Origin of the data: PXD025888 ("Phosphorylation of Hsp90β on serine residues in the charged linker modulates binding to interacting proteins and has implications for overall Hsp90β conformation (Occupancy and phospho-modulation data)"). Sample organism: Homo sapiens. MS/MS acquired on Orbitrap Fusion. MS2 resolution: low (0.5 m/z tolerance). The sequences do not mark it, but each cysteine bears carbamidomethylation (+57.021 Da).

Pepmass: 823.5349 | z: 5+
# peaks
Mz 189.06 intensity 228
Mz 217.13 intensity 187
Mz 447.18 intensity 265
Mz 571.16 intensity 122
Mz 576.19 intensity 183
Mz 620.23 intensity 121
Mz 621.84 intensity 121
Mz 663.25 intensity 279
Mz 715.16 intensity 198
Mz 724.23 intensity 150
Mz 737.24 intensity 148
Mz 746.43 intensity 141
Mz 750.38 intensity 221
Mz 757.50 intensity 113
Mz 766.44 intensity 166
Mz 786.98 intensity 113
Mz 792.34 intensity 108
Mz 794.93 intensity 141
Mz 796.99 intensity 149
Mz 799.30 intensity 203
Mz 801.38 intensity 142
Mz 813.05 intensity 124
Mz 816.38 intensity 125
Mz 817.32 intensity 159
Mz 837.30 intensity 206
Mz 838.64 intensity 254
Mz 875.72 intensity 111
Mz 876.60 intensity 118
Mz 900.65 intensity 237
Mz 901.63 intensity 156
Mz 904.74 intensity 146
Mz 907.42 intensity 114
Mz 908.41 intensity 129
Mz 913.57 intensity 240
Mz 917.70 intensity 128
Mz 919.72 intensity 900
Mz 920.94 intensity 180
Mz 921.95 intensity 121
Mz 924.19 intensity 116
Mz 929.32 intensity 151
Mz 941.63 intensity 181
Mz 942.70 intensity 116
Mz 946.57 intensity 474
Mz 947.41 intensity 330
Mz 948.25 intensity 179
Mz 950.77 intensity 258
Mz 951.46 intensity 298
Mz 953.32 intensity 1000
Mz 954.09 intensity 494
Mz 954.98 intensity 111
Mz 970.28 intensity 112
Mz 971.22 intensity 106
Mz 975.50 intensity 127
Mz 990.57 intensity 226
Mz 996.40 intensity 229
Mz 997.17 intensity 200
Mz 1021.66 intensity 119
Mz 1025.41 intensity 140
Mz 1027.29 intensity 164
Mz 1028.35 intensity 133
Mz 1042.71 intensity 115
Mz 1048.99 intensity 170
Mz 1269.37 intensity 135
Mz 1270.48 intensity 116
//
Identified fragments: 447.18: y4, 576.19: y5 +E, 663.25: y6 +S, 750.38: y7 +S, 837.30: y8 +S, 1025.41: y10 +TS, 1269.37: y12 +DE, 1021.66: y18++, 838.64: y22+++, 919.72: y25+++ +GGE, 953.32: y26+++ +T, 217.13: b2 +DT, 970.28: b8, 1027.29: b9 +G, 929.32: b9-H3PO4, 189.06: a2, 1028.35: b9 isotope, 1270.48: y12 isotope
Rank 1: DTDS(ph)DREAGTETGGENNDKEEEEKKDETSSSSEANSR
Conf.: very likely, 85%
Not ruled out: DT(ph)DSDREAGTETGGENNDKEEEEKKDETSSSSEANSR, long shot, 5%
PTMs: phosphorylation on S4; Chemical formula: C153H246N49O82P; Precursor mass error: +1.4 ppm; Intensity explained: 38%; Bonds covered: 14 of 36; Protein's organism: Homo sapiens; Neutral mass: 4112.638 Da; Order taken from the database: D1-T2, D3-A8, T10-E11, G13-E15, N16-K19, E20-K25, D26-E27, T28-S29, A34-R37